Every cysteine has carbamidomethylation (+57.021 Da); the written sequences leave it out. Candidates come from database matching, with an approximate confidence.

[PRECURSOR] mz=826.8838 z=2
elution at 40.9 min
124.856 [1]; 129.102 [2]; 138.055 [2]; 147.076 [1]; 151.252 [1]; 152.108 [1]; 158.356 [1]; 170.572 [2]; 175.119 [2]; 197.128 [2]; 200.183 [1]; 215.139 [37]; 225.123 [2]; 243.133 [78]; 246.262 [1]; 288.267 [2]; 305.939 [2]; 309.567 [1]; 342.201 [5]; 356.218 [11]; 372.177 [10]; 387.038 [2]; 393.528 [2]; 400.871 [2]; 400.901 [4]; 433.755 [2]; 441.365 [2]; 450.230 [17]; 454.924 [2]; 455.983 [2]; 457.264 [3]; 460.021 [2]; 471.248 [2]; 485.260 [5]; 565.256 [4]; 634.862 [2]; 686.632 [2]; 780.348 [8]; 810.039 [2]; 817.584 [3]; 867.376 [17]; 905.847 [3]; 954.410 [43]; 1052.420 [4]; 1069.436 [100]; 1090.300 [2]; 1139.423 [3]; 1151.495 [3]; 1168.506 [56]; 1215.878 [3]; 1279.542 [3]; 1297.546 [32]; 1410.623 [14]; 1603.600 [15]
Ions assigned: y1 175.119, y4 450.230, y5 565.256, y7 780.348, y8 867.376, y9 954.410, y10 1069.436, y11 1168.506, y12 1297.546, y13 1410.623, b2 243.133, b3 356.218, b4 485.260, y10-NH3 1052.420, y12-H2O 1279.542, b2-H2O 225.123, a2 215.139, a4 457.264, internal-LEV 342.201, internal-ELE 372.177, internal-ELEV 471.248
Proposed sequence: LELEVDSSNTDSTSR (confidence 0.99)
Chemical formula: C65H109N19O31; Bond coverage: 10 of 14; Order taken from the database: L1-E2, N9-T10, S12-S14

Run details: The sample is from Schistosoma mansoni. Experimental condition: material: esophageal fragment of adult worm; time: adult, 45 days after mouse infection. Proteolysis was carried out with trypsin. Data acquired on Q Exactive HF.